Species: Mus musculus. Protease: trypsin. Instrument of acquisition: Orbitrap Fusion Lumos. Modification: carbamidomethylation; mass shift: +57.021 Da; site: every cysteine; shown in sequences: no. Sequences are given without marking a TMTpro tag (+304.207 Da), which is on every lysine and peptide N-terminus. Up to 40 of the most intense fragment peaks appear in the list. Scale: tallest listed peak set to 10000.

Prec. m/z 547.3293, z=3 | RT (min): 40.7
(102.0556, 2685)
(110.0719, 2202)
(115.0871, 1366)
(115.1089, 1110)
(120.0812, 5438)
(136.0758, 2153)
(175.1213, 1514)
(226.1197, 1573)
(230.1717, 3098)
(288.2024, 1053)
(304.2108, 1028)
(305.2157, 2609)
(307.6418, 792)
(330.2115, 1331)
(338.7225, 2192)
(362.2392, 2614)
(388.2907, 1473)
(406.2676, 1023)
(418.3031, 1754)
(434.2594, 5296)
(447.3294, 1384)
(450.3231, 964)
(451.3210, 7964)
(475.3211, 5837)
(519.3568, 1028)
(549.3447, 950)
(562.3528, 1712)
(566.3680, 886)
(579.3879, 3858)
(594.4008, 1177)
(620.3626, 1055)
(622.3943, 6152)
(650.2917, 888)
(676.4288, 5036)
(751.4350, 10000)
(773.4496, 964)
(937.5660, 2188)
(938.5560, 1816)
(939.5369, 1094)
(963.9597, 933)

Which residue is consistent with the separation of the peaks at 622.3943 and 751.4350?
For a gap of 129.0407, the match is glutamate (E), with residue mass 129.0426.

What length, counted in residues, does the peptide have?
The peptide is 9 residues long.

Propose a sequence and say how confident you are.
GLFEVNPQK [99%]

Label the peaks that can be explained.
751.44,b_4
451.32,y_1
622.39,b_3
475.32,b_2
120.08,imm. F
676.43,y_3
579.39,y_2
102.06,imm. E
362.24,b_1
305.22,cleaved tag
338.72,y_3²⁺
562.35,y_2-NH3
226.12,int(PQ)
447.33,a_2
330.21,y_3-NH3²⁺
594.40,a_3
773.45,y_4-NH3

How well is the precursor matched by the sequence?
Calculated m/z: 547.3270; error: +4.3 ppm.

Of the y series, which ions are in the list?
y1, y2 and y3.

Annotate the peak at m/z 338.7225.
The ion y_3²⁺ accounts for m/z 338.7225: the last 3 residues (PQK), charge 2+.